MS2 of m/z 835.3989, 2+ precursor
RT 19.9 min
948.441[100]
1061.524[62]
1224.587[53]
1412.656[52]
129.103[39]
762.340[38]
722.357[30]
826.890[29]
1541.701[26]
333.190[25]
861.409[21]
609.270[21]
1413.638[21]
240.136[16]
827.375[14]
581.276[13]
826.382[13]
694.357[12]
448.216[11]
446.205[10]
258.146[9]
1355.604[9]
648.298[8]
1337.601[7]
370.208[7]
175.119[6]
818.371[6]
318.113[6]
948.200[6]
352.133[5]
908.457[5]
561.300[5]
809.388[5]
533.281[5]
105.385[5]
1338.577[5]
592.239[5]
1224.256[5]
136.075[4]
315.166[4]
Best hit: KEGMYISVNAEDASR [firm, 99%]
Molecular formula: C69H112N20O26S
Calculated monoisotopic mass: 1668.7777 Da
Precursor mass error: +3.3 ppm
Backbone bonds with an ion: 12 of 14
Measured neutral mass: 1668.783 Da
Order taken from the database: A10-E11, A13-S14
Peak identities:
mz,ion
948.441,y9+
1061.524,y10+
1224.587,y11+
1412.656,y13+
762.340,y7+
722.357,b6+
826.890,parent-NH3++
1541.701,y14+
333.190,y3+
861.409,y8+
609.270,b5+
240.136,b2-H2O+
581.276,a5+
694.357,a6+
448.216,y4+
446.205,b4+
258.146,b2+
648.298,y6+
1337.601,b12+
175.119,y1+
318.113,internal EGM
352.133,internal GMY
908.457,b8+
809.388,b7+
592.239,b5-NH3+
136.075,immonium Y
315.166,b3+

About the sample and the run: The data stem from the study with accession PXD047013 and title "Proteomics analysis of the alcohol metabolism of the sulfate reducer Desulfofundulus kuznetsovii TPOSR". Sample source (organism): Desulfofundulus sp. TPOSR. Sample conditions: strain: TPOSR (DSM 110707); genome: GCF_011393055.1; material: cells; treatment: lactate (20 mM) as electron donor; time: mid-exponential phase. The sample was digested using trypsin. Tandem mass spectra were obtained on Orbitrap Exploris 480 by means of HCD fragmentation.